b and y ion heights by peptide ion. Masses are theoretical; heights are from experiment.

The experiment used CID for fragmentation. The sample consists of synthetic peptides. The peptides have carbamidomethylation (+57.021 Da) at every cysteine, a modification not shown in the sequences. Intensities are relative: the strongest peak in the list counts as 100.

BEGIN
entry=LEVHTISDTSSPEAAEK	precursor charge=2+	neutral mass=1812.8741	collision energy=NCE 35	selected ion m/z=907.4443
276.155 2 y2
347.193 4 y3
418.230 8 y4
479.261 11 b4
547.272 1 y5
580.309 16 b5
644.325 26 y6
693.393 23 b6
731.357 13 y7
734.352 2 b14^2
736.847 43 y14^2
769.870 1 b15^2
780.425 8 b7
786.381 44 y15^2
818.389 13 y8
834.392 3 b16^2
850.902 3 y16^2
895.452 15 b8
919.437 27 y9
996.500 7 b9
1034.464 18 y10
1083.532 5 b10
1121.496 100 y11
1170.564 9 b11
1234.580 47 y12
1335.627 41 y13
1396.659 6 b13
1467.696 5 b14
1472.686 4 y14
1538.733 6 b15
1667.776 4 b16
END

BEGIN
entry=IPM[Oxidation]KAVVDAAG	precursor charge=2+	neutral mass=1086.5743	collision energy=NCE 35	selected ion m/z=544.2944
211.144 1 b2
218.114 2 y3
328.694 2 b6^2
333.140 4 y4
358.180 2 b3
432.209 6 y5
435.741 15 b8^2
439.226 4 y9^2
471.260 33 b9^2
486.274 2 b4
487.752 100 y10^2
506.778 47 b10^2
531.277 2 y6
557.312 3 b5
656.380 15 b6
730.409 4 y8
755.448 20 b7
870.475 8 b8
877.445 8 y9
941.512 8 b9
974.498 3 y10
END

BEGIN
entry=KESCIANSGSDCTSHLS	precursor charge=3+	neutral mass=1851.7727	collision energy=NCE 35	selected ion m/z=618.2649
219.134 5 y2
258.145 8 b2
309.649 4 b5^2
345.177 16 b3
352.655 12 y6^2
356.193 26 y3
402.189 11 b7^2
410.169 15 y7^2
443.225 26 y4
445.705 29 b8^2
453.685 22 y8^2
474.216 22 b9^2
482.195 21 y9^2
505.208 15 b4
517.732 26 b10^2
525.711 36 y10^2
544.273 39 y5
575.246 46 b11^2
582.733 75 y11^2
618.292 2 b5
655.261 18 b12^2
674.794 6 y13^2
689.329 38 b6
704.303 40 y6
705.785 22 b13^2
749.301 30 b14^2
754.809 4 y14^2
798.325 8 y15^2
803.372 29 b7
817.830 83 b15^2
819.330 73 y7
862.846 15 y16^2
874.372 100 b16^2
890.404 16 b8
906.362 29 y8
947.425 14 b9
963.384 25 y9
1034.457 9 b10
1050.416 14 y10
1149.484 2 b11
1164.459 8 y11
END

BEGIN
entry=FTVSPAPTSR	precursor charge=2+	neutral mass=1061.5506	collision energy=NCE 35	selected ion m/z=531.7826
249.123 15 b2
314.674 17 y6^2
348.192 3 b3
358.190 4 y7^2
407.725 12 y8^2
435.224 34 b4
458.248 2 y9^2
460.251 10 y4
603.314 5 b6
628.341 100 y6
715.373 60 y7
801.414 1 b8
814.442 46 y8
915.489 2 y9
END

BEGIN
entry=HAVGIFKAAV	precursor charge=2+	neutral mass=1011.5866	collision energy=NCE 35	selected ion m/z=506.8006
189.123 3 y2
209.103 64 b2
260.160 3 y3
308.172 22 b3
365.193 4 b4
377.224 4 b7^2
388.255 7 y4
412.742 53 b8^2
448.261 100 b9^2
478.277 33 b5
535.324 16 y5
625.346 38 b6
648.408 4 y6
705.429 45 y7
753.441 23 b7
804.498 70 y8
824.478 4 b8
875.535 15 y9
895.515 2 b9
END